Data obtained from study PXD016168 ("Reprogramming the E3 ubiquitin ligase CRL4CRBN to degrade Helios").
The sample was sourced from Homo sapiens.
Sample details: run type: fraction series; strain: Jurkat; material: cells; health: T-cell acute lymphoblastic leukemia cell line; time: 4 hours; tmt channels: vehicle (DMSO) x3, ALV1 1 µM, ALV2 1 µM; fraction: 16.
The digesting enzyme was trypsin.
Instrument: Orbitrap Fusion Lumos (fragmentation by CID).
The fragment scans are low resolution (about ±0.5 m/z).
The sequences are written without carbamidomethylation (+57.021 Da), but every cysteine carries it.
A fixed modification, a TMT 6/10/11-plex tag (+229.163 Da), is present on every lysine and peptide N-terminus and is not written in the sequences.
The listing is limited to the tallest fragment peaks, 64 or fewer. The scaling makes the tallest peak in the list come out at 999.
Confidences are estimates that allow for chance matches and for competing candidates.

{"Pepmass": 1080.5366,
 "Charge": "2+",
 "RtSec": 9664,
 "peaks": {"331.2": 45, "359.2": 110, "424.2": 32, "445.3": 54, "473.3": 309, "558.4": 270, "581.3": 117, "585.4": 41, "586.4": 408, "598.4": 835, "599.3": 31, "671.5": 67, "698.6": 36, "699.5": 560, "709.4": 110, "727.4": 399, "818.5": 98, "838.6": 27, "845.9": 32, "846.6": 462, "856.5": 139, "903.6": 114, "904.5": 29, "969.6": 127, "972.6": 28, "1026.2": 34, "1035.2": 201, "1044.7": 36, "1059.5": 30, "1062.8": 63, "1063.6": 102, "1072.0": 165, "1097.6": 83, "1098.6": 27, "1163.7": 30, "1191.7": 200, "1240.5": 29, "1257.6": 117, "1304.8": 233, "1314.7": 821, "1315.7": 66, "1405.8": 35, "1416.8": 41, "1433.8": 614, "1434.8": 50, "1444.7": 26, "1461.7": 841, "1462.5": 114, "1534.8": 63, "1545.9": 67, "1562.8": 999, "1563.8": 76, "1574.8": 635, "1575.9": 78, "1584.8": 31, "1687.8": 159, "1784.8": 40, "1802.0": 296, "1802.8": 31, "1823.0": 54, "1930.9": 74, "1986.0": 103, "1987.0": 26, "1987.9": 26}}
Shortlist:
- ENILFGCQLEEPYYR (very strong)
Mods: only the fixed ones
Chemical formula: C95[13C]4H147N22[15N]O29S
Theoretical neutral mass: 2159.0560 Da
Mass error: +1.2 ppm
What each peak is: b11 at 1562.8, y11 at 1461.7, y4 at 598.4, y10 at 1314.7, y12 at 1574.8, b10 at 1433.8, b4 at 699.5, b5 at 846.6, b3 at 586.4, y5 at 727.4, b2 at 473.3, y14 at 1802.0, a3 at 558.4, b9 at 1304.8, b8 at 1191.7, y13 at 1687.8, y6 at 856.5, y7 at 969.6, y4-NH3 at 581.3, y9 at 1257.6, b6 at 903.6, b1 at 359.2, y5-H2O at 709.4, b14 at 1986.0, b7 at 1063.6, a5 at 818.5, y8 at 1097.6, y12 13C at 1575.9, b11 13C at 1563.8, a4 at 671.5, b11-NH3 at 1545.9, y10 13C at 1315.7, a11 at 1534.8, a2 at 445.3, b13 at 1823.0, b10 13C at 1434.8, a1 at 331.2, b10-NH3 at 1416.8, y14-NH3 at 1784.8, a10 at 1405.8, y14 13C at 1802.8, y4 13C at 599.3, a8 at 1163.7, b6 13C at 904.5, y9-NH3 at 1240.5, y6-H2O at 838.6, y8 13C at 1098.6, y11-NH3 at 1444.7, b14 13C at 1987.0